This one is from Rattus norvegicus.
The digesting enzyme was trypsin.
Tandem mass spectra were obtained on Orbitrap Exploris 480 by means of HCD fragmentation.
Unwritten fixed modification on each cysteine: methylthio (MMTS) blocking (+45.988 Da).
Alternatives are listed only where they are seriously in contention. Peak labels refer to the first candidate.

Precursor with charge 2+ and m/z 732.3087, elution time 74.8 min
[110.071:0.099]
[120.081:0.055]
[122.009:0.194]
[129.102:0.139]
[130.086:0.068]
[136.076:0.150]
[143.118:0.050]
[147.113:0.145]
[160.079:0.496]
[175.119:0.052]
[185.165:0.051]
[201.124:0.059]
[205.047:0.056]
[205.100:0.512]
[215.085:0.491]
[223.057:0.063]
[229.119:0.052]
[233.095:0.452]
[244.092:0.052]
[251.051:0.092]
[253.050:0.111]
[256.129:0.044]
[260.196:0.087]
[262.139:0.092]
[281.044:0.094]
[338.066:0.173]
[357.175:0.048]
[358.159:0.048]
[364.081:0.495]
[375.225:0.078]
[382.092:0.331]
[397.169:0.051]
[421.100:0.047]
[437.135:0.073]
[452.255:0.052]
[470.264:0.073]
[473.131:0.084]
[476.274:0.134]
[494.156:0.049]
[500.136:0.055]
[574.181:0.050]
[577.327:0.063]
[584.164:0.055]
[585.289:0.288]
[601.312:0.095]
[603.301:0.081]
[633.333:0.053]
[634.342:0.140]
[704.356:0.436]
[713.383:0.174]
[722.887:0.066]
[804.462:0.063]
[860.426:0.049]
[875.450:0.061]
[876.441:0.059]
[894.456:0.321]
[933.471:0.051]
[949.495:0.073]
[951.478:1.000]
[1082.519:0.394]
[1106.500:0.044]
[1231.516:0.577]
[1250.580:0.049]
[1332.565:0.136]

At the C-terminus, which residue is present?
Lysine, written K.

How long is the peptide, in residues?
A total of 13 residues.

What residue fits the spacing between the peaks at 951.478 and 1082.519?
The peaks are 131.041 apart, matching methionine (M) with residue mass 131.040.

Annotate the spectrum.
y1-H2O: 129.10
y1-NH3: 130.09
immonium Y: 136.08
y1: 147.11
LD-CO internal: 201.12
a2: 205.10
b2-H2O: 215.09
TC-CO internal: 223.06
LD internal: 229.12
b2: 233.10
TC internal: 251.05
CM-CO internal: 253.05
PGT internal: 256.13
y2: 262.14
CM internal: 281.04
CMG internal: 338.07
PGTT internal: 357.18
b3-H2O: 364.08
y3: 375.23
b3: 382.09
PGTTL internal: 470.26
y4: 476.27
PGTTLD internal: 585.29
y6: 634.34
y7-H2O: 713.38
y8-H2O: 876.44
y8: 894.46
y9-H2O: 933.47
y9: 951.48
y10: 1082.52
y11: 1231.52
y12: 1332.57

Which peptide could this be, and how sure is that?
#1 MTCMGYPGTTLDK [0.99]

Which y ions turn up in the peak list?
y1, y2, y3, y4, y6, y8, y9, y10, y11 and y12.

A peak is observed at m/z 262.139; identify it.
Peak at m/z 262.139, assigned y2: the last 2 residues (DK), charge 1+.

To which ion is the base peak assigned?
m/z 951.478: y9, the last 9 residues (GYPGTTLDK), charge 1+.

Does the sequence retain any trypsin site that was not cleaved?
None were missed.